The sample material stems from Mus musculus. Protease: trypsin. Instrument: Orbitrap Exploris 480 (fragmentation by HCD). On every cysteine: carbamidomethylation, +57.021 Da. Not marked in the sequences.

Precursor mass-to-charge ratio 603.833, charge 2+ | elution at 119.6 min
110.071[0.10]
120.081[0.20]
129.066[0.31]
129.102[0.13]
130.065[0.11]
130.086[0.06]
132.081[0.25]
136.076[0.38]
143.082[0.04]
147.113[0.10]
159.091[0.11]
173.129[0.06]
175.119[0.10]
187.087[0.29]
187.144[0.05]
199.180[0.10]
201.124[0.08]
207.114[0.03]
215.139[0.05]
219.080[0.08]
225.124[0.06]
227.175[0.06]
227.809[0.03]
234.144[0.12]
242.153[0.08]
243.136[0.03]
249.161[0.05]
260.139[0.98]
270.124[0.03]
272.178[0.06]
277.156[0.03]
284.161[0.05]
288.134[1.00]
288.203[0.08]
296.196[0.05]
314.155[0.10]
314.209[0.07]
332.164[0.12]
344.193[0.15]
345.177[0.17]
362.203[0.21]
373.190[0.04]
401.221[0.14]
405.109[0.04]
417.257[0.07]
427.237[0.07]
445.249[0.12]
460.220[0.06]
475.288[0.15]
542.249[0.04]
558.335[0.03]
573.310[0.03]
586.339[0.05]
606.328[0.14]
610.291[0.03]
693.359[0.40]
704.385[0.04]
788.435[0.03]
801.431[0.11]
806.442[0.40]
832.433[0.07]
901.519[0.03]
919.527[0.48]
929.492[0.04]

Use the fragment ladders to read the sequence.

The precursor ion (m/z 603.833, charge 2+) has a neutral mass of 1205.651 Da.

Start at 19.018 (water plus a proton) and follow the y series from the C-terminus:
y1 147.113: +128.095 = K
y2 234.144: +87.031 = S
y3 362.203: +128.059 = Q
y4 475.288: +113.085 = L/I
y5 606.328: +131.040 = M
y6 693.359: +87.031 = S
y7 806.442: +113.083 = L/I
y8 919.527: +113.085 = L/I
Interval from the last y ion to the full peptide (MH+): 287.13 = possibly M + R, or T + W (order not shown)

b fragments, read from the N-terminus, starting with one proton (1.007):
b2 288.134: +287.127 = possibly M + R, or T + W (order not shown)
b3 401.221: +113.087 = L/I

What the steps support is [287.127]LLSMLQSK; they leave the rest open. Read L as L or I.

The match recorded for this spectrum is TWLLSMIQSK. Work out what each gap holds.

The gap of 287.127 is TW, calculated 287.127.
Peptide mass: 1205.648 Da (calculated).

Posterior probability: 99%
Fragment annotation:
147.113  y1
234.144  y2
362.203  y3
475.288  y4
606.328  y5
693.359  y6
806.442  y7
919.527  y8
288.134  b2
401.221  b3
129.102  y1-H2O
130.086  y1-NH3
344.193  y3-H2O
345.177  y3-NH3
788.435  y7-H2O
901.519  y8-H2O
270.124  b2-H2O
260.139  a2
173.129  internal LS-CO
199.180  internal LL-CO
201.124  internal LS
219.080  internal SM
227.175  internal LL
296.196  internal LLS-H2O
314.155  internal LSM-H2O
314.209  internal LLS
332.164  internal LSM
373.190  internal MIQ
445.249  internal LLSM
460.220  internal SMIQ
159.091  imm(W)